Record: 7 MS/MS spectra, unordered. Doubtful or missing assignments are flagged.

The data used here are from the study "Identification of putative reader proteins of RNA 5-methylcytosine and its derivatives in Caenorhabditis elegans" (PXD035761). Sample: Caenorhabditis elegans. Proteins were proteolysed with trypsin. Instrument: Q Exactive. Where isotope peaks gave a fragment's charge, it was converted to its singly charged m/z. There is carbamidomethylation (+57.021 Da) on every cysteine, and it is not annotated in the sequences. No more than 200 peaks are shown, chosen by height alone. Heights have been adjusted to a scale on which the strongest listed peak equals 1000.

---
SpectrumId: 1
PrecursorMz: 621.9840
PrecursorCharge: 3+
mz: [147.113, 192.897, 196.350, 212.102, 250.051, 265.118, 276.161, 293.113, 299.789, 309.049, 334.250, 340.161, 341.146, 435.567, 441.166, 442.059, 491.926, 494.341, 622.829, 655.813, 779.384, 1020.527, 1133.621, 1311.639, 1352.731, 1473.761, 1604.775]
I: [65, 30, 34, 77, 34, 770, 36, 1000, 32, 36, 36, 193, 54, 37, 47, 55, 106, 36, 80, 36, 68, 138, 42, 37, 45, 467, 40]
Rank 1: YEVPNQIAGIHFSFNK
Assignment confidence: 90%
Other candidates: none
Bond coverage: 4 of 15; Stretches of unproven order: Y1-E2, V3-I7, A8-I10, H11-N15
Matched peaks:
147.11,y1
779.38,y6
1020.53,y9
293.11,b2
265.12,a2
212.10,internal PN
340.16,internal PNQ

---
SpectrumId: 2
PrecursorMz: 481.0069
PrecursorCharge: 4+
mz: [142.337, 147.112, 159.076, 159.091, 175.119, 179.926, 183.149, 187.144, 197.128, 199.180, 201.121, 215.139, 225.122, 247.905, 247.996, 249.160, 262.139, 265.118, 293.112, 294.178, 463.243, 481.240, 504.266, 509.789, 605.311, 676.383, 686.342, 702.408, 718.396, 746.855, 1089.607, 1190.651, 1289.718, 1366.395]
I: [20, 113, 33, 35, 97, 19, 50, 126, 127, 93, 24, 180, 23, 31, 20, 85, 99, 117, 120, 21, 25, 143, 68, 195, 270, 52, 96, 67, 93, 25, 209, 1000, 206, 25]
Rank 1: YEEPIVTAWRPPGHIR
Assignment confidence: 90%
Other candidates: none
Bond coverage: 7 of 15; Stretches of unproven order: Y1-E2, E3-I5, W9-R10, P11-I15
Matched peaks:
175.12,y1
676.38,y6
509.79,y8++
1089.61,y9
1190.65,y10
1289.72,y11
293.11,b2
265.12,a2
201.12,internal VT
159.09,imm. W

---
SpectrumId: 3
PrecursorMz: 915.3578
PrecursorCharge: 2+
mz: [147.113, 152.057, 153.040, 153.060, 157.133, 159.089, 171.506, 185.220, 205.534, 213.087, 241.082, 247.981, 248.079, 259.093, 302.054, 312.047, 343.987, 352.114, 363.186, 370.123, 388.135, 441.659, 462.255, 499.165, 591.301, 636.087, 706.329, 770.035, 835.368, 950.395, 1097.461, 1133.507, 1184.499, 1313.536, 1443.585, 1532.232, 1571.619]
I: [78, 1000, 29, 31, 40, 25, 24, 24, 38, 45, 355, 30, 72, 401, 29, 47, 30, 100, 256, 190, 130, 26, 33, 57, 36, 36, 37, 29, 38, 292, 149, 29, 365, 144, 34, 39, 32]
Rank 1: EEEEESFDEDEVSEK
Assignment confidence: 99%
Other candidates: none
Bond coverage: 12 of 14; Stretches of unproven order: S13-E14
Matched peaks:
147.11,y1
363.19,y3
462.26,y4
591.30,y5
706.33,y6
835.37,y7
950.40,y8
1097.46,y9
1184.50,y10
1313.54,y11
1571.62,y13
259.09,b2
388.14,b3
241.08,b2-H2O
370.12,b3-H2O
499.17,b4-H2O

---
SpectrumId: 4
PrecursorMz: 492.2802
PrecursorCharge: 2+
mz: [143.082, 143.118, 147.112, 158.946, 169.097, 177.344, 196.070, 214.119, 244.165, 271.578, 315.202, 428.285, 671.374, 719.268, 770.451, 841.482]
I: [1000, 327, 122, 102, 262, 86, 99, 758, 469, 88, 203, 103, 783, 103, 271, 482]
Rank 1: AAAVNEIAPK
Assignment confidence: 99%
Other candidates: none
Bond coverage: 7 of 9; Stretches of unproven order: N5-E6
Matched peaks:
147.11,y1
244.17,y2
315.20,y3
428.29,y4
671.37,y6
770.45,y7
841.48,y8
143.08,b2
214.12,b3
169.10,internal AP

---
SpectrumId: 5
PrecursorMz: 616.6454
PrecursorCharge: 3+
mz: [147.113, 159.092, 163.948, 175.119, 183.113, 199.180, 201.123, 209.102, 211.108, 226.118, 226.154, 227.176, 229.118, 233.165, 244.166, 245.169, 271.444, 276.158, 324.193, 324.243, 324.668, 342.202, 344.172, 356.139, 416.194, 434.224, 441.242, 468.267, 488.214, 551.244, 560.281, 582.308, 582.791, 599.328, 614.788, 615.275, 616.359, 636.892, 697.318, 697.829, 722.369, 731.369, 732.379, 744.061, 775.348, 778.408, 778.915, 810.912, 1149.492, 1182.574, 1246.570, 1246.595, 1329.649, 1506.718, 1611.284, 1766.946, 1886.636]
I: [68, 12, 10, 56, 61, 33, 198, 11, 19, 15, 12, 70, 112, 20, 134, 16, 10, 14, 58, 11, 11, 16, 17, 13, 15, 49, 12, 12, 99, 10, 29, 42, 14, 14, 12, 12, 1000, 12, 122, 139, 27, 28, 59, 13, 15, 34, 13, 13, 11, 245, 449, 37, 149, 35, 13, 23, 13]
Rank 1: EVLLFPAM(ox)RPEDGTEK
Assignment confidence: 99%
Other candidates: none
Bond coverage: 8 of 15; Stretches of unproven order: E1-V2, P6-R9, P10-D12, G13-T14
Matched peaks:
147.11,y1
276.16,y2
434.22,y4
775.35,y7
1246.57,y11
697.32,y12++
1506.72,y13
229.12,b2
342.20,b3
209.10,y4-NH3++
1182.57,y11-CH4SO
614.79,y11-H2O++
1329.65,y12-CH4SO
211.11,b2-H2O
324.19,b3-H2O
201.12,a2
199.18,internal LL-CO
227.18,internal LL

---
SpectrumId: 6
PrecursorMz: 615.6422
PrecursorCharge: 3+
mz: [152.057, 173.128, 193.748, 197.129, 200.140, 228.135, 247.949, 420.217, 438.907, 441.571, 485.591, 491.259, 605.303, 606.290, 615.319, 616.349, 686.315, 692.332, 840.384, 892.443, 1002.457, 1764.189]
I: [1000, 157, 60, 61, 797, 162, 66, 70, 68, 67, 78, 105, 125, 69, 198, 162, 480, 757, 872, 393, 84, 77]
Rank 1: DRLDADPGISLSNASASR
Assignment confidence: 90%
Other candidates: none
Bond coverage: 7 of 17; Stretches of unproven order: D1-D6, P7-G8, S10-L11, S15-R18
Matched peaks:
420.22,y4
491.26,y5
605.30,y6
692.33,y7
892.44,y9
686.32,b6
840.38,b8

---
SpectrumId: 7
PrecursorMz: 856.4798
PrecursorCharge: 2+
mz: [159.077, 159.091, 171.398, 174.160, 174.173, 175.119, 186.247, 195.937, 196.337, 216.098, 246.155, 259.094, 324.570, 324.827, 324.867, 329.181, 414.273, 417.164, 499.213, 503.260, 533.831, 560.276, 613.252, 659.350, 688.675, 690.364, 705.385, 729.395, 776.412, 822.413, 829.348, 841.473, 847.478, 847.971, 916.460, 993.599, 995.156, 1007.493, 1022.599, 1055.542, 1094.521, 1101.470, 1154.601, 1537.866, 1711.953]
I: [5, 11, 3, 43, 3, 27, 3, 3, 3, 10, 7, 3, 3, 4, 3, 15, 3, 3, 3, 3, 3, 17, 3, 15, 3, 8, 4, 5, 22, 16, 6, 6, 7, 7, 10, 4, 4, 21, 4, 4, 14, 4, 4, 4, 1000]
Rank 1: SQLLVVRPEMPSSLR
Assignment confidence: 60%
Other candidates: none
Matched peaks:
175.12,y1
690.36,y6
916.46,y8
216.10,b2
329.18,b3
1022.60,b9
1537.87,b14
1055.54,y9-NH3
1154.60,y10-NH3
847.48,parent-H2O++
1711.95,parent